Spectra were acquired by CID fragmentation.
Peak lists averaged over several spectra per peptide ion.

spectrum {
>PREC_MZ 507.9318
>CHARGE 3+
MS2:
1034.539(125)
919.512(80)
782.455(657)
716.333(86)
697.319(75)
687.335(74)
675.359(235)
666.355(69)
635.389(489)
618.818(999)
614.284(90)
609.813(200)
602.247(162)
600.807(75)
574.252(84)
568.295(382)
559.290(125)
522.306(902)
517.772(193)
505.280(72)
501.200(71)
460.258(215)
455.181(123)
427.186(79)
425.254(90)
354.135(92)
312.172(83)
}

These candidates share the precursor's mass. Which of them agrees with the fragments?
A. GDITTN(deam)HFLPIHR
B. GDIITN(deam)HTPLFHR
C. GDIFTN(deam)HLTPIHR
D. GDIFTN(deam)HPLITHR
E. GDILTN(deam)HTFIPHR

Option A, GDITTN(deam)HFLPIHR.

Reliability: 99%
Peak annotations: y10^2+ 618.82, y4 522.31, y6 782.46, y5 635.39, y9^2+ 568.30, y11^2+ 675.36, y7^2+ 460.26, y10-H2O^2+ 609.81, y8^2+ 517.77, y9-H2O^2+ 559.29, y8 1034.54, internal TTN(deam)H 455.18, internal TN(deam)H 354.14, y3 425.25, y2 312.17, y7 919.51, y4-NH3 505.28, internal TN(deam)HF 501.20, y11-H2O^2+ 666.36